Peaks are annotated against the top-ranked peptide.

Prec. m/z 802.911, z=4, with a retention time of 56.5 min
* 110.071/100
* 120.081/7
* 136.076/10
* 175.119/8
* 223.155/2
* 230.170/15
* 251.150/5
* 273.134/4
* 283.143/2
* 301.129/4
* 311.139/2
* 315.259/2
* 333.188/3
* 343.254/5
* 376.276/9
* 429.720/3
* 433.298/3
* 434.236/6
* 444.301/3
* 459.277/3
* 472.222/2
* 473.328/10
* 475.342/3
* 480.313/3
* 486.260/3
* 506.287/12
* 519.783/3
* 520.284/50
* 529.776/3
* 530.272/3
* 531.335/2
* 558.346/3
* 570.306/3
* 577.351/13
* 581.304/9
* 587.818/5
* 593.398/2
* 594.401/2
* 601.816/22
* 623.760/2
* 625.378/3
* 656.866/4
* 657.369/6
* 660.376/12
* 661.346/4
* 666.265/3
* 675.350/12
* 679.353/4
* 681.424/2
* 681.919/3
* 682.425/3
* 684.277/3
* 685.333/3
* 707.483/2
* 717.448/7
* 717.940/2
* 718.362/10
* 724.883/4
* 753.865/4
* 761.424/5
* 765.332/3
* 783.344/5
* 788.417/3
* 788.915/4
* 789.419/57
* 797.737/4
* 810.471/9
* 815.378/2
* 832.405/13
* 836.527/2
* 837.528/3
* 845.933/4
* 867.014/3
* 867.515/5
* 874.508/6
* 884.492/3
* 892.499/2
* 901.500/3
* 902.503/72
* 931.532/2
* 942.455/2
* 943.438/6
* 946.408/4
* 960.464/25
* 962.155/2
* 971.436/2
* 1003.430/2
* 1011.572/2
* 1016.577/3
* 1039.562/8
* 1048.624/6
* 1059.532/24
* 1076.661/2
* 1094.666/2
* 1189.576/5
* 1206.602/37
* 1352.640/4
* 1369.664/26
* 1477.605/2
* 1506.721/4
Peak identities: 376.276 (y_1), 433.298 (y_2), 577.351 (y_4), 892.499 (y_7), 625.378 (y_8^2+), 681.919 (y_9^2+), 810.471 (y_12^2+), 867.014 (y_13^2+), 931.532 (y_14^2+), 251.150 (b_2), 684.277 (b_6), 783.344 (b_7), 946.408 (b_8), 1003.430 (b_9), 623.760 (b_11^2+), 666.265 (b_6-H2O), 765.332 (b_7-H2O), 971.436 (b_18-H2O^2+), 223.155 (a_2), 110.071 (imm(H)), 136.076 (imm(Y)), 230.170 (intact tag), 682.425 (y_9^2+ M+1), 867.515 (y_13^2+ M+1)
Candidates:
* HIDC[+57.0215]ASVYGNETEIGEALK[+229.1629]ESVGSGK[+229.1629] [0.99]
Elemental formula: C131[13C]8H224N34[15N]2O48S; Monoisotopic mass: 3207.6124 Da; Matched intensity: 26%

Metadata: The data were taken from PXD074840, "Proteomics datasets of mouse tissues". Organism of origin: Mus musculus. Recorded for this sample: strain: C57BL/6N; sex: male and female mixed in TMT set. Digestion enzyme: trypsin. For these measurements the instrument was Orbitrap Exploris 240 and fragmentation was done by HCD.